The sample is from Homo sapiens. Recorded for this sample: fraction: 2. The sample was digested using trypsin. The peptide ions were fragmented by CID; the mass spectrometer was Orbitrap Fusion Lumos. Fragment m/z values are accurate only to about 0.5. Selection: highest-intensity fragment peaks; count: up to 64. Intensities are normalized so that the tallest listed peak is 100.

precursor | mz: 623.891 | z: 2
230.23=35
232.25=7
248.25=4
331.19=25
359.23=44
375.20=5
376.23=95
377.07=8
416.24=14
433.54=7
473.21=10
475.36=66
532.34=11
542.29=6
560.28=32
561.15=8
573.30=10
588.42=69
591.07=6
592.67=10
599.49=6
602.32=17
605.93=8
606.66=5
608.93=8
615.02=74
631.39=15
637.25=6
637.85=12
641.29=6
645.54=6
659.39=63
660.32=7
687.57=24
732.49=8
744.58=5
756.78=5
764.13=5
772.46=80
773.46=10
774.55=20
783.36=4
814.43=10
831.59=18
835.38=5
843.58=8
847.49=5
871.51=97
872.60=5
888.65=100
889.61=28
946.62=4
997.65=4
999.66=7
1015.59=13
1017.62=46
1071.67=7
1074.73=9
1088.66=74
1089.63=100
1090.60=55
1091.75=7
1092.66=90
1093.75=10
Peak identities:
  888.65 y7
  871.51 b7
  376.23 y1
  772.46 b6
  615.02 precursor-H2O++
  588.42 y3
  475.36 y2
  659.39 b5
  359.23 b1
  560.28 b4
  889.61 y7 13C
  331.19 a1
  687.57 y4
  774.55 y5
  831.59 y6
  631.39 a5
  416.24 b2
  532.34 a4
  773.46 b6 13C
  473.21 b3
  843.58 a7
  561.15 b4 13C
  377.07 y1 13C
  660.32 b5 13C
  542.29 b4-H2O
  641.29 b5-H2O
  872.60 b7 13C
Proposed sequence: (+229.16)-EGGSVLVK(+229.16) (99%)
Modifications: a TMT 6/10/11-plex tag on the N-terminus and a TMT 6/10/11-plex tag on K8; Molecular formula: C50[13C]8H101N11[15N]2O16; Calculated monoisotopic mass: 1245.7698 Da; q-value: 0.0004; Protein: Grainyhead-like protein 2 homolog (GRHL2, Q6ISB3); Species: Homo sapiens; Measured neutral mass: 1245.767 Da